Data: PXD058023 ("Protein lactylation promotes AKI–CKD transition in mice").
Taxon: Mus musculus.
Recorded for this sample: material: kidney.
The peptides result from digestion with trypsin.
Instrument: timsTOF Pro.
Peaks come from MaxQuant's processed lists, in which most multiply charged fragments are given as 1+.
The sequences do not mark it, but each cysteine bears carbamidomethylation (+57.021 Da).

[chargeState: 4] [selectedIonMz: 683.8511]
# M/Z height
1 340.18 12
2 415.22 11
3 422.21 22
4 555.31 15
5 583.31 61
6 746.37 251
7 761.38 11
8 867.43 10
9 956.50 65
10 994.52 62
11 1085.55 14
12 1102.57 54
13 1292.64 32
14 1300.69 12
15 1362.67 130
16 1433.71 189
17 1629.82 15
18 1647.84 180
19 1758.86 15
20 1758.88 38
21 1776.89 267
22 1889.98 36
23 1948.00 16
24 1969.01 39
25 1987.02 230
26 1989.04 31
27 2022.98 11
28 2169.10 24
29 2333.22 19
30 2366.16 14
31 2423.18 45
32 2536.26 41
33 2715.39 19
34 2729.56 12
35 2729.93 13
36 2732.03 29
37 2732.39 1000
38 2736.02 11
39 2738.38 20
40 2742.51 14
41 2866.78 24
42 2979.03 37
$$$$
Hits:
- PVIGSEYPLEK(+86.04)AAQAHEDIIHGSGK, weak
Fragment assignments:
* 2732.39 = p
* 1776.89 = y(16)
* 746.37 = b(7)
* 1987.02 = y(18)
* 1433.71 = y(14)
* 1647.84 = y(15)
* 1362.67 = y(13)
* 956.50 = b(9)
* 583.31 = b(6)
* 2423.18 = y(22)
* 2536.26 = y(23)
* 1969.01 = y(18)-H2O
* 1758.88 = y(16)-H2O
* 1889.98 = y(17)
* 1629.82 = y(15)-H2O
* 555.31 = a(6)
* 1085.55 = b(10)
* 2366.16 = y(21)
* 415.22 = int EK(+86.04)A